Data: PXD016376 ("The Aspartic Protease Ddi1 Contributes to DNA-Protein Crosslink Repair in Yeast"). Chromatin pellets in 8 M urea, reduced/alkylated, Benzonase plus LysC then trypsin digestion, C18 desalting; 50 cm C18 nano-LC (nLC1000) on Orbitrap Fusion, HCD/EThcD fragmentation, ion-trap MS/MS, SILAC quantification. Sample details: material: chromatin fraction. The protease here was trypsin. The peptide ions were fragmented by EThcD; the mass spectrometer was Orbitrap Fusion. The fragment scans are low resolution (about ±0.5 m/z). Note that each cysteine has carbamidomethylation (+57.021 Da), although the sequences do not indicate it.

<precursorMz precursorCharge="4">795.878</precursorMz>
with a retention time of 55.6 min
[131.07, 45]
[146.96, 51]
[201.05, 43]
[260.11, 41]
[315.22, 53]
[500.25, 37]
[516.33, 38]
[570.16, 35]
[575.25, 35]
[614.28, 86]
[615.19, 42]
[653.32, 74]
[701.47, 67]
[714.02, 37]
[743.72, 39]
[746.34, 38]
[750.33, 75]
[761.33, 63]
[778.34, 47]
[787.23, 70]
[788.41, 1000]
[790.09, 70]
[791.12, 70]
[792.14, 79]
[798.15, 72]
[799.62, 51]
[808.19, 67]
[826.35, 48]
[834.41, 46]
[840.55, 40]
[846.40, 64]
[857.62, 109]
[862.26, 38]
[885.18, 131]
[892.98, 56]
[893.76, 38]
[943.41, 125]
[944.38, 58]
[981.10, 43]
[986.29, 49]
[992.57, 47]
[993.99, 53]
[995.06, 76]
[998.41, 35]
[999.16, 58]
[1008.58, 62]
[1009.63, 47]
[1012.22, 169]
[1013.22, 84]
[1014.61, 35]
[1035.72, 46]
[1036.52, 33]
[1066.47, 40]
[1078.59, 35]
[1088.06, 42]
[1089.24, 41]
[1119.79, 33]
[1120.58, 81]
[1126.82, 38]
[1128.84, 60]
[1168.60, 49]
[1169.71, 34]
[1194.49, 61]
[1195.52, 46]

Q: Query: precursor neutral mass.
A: 3179.483 Da, found by subtracting 1.00728 from the m/z and multiplying the difference by 4.

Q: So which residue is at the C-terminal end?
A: Lysine [K].

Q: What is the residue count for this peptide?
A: Number of residues: 30.

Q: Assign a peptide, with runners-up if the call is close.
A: MAGLSHSIEDEILKGDDGETGYTVSEDALK
Certainty: 0.98

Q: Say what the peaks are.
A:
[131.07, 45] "z1"
[146.96, 51] "?"
[201.05, 43] "?"
[260.11, 41] "?"
[315.22, 53] "z3"
[500.25, 37] "?"
[516.33, 38] "?"
[570.16, 35] "?"
[575.25, 35] "y5"
[614.28, 86] "c6"
[615.19, 42] "?"
[653.32, 74] "?"
[701.47, 67] "?"
[714.02, 37] "?"
[743.72, 39] "?"
[746.34, 38] "?"
[750.33, 75] "?"
[761.33, 63] "y7"
[778.34, 47] "?"
[787.23, 70] "?"
[788.41, 1000] "?"
[790.09, 70] "?"
[791.12, 70] "?"
[792.14, 79] "?"
[798.15, 72] "?"
[799.62, 51] "?"
[808.19, 67] "?"
[826.35, 48] "?"
[834.41, 46] "?"
[840.55, 40] "?"
[846.40, 64] "z8"
[857.62, 109] "c16++"
[862.26, 38] "?"
[885.18, 131] "z17++"
[892.98, 56] "?"
[893.76, 38] "?"
[943.41, 125] "c9"
[944.38, 58] "?"
[981.10, 43] "?"
[986.29, 49] "?"
[992.57, 47] "?"
[993.99, 53] "?"
[995.06, 76] "?"
[998.41, 35] "?"
[999.16, 58] "?"
[1008.58, 62] "?"
[1009.63, 47] "?"
[1012.22, 169] "b29+++"
[1013.22, 84] "?"
[1014.61, 35] "?"
[1035.72, 46] "?"
[1036.52, 33] "?"
[1066.47, 40] "z10"
[1078.59, 35] "?"
[1088.06, 42] "?"
[1089.24, 41] "?"
[1119.79, 33] "?"
[1120.58, 81] "?"
[1126.82, 38] "?"
[1128.84, 60] "?"
[1168.60, 49] "?"
[1169.71, 34] "?"
[1194.49, 61] "?"
[1195.52, 46] "?"

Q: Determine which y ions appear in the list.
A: y5 and y7.

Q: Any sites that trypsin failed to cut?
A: 1 altogether: after K14.

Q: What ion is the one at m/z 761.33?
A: m/z 761.33 corresponds to y7, i.e. the last 7 residues (VSEDALK), charge 1+.